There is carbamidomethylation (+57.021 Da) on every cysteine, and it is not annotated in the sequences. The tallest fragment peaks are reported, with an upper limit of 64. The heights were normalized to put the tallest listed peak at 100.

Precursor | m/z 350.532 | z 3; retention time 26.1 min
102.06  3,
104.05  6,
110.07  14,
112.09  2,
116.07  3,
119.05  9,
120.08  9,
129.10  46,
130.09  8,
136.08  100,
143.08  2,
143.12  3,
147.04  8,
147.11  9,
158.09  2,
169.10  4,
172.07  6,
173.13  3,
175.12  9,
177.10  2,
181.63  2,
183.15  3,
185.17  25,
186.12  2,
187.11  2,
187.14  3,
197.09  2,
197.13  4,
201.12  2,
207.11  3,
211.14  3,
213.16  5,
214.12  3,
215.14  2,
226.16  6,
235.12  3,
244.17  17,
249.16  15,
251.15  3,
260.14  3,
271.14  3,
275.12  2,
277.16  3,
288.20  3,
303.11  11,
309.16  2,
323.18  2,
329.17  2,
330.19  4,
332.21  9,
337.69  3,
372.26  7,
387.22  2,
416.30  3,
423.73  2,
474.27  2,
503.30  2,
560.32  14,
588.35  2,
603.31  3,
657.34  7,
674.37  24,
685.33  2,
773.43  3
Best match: YLVNGMKPK [high, 99%]
Mods: none | Chemical formula: C48H80N12O12S | Theoretical neutral mass: 1048.5739 Da | Share of listed intensity explained: 71% | Backbone bonds with an ion: 7 of 8 | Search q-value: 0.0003 | Measured neutral mass: 1048.574 Da | Residues whose order the peaks leave open: Y1-L2
Peak annotations: 104.05 [imm(M)], 129.10 [y1-H2O], 130.09 [y1-NH3], 136.08 [imm(Y)], 147.11 [y1], 172.07 [int NG], 185.17 [int LV-CO], 186.12 [int VN-CO], 213.16 [int LV], 214.12 [int VN], 226.16 [y2-H2O], 244.17 [y2], 249.16 [a2], 260.14 [int MK], 271.14 [int VNG], 277.16 [b2], 303.11 [int NGM], 329.17 [y6-NH3^2], 337.69 [y6^2], 372.26 [y3], 387.22 [y7^2], 503.30 [y4], 560.32 [y5], 657.34 [y6-NH3], 674.37 [y6], 773.43 [y7]

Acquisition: The sample analysed here came from Cricetulus griseus. Sample details: strain: CHO-K1GS (non-antibody producing); material: cell pellet; medium: CD FortiCHO with 4 mM L-glutamine; treatment: cycloheximide before harvest; dose: 100 µg/ml for 5 min; time: 96 h (exponential phase). Peptides were generated by digestion with trypsin. Note that the data were acquired on Orbitrap Eclipse with HCD fragmentation.